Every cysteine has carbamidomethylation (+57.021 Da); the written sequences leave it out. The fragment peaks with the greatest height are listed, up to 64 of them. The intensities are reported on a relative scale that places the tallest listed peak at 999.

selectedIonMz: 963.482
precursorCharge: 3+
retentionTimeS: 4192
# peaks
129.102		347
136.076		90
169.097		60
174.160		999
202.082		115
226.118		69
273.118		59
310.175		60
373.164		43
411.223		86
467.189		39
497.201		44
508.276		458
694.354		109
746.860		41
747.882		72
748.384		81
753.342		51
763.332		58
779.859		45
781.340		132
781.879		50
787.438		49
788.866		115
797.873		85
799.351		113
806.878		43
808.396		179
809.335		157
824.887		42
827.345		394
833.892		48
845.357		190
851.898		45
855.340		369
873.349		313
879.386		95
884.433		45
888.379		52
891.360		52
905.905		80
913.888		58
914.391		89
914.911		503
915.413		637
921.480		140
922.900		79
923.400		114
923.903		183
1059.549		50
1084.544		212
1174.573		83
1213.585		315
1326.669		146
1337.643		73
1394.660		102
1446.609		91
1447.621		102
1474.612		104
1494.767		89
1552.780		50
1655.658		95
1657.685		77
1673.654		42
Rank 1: SNASTM[Oxidation]KPILDYGPAIEYLNWPTYK
Estimated probability: 0.90
Formula: C133H198N30O40S; Theoretical neutral mass: 2887.4102 Da; Bonds covered: 15 of 24; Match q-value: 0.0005; Observed mass: 2887.424 Da; Order taken from the database: S1-N2, S4-L10, P14-A15, Y24-K25
What each peak is: 129.102 is y1-H2O+, 136.076 is Y immonium, 202.082 is b2+, 226.118 is int GPA, 273.118 is b3+, 310.175 is y2+, 411.223 is y3+, 508.276 is y4+, 694.354 is y5+, 747.882 is y12++, 748.384 is y12++ iso1, 781.879 is b15++, 808.396 is y6+, 921.480 is y7+, 1059.549 is b10+, 1084.544 is y8+, 1174.573 is b11+, 1213.585 is y9+, 1326.669 is y10+, 1337.643 is b12+, 1394.660 is b13+, 1494.767 is y12+

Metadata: Proteins carried in extracellular vesicles of the probiotic Lactiplantibacillus plantarum PCM 2675 were identified by shotgun proteomics. Vesicles were isolated from cells grown on MRS agar, and two biological replicates were analysed; there is no comparison group in this dataset. Sample conditions: organism: Lactiplantibacillus plantarum; strain: PCM 2675; material: extracellular vesicles; medium: MRS agar. The sample was digested using trypsin. The peptides were measured on Q Exactive HF.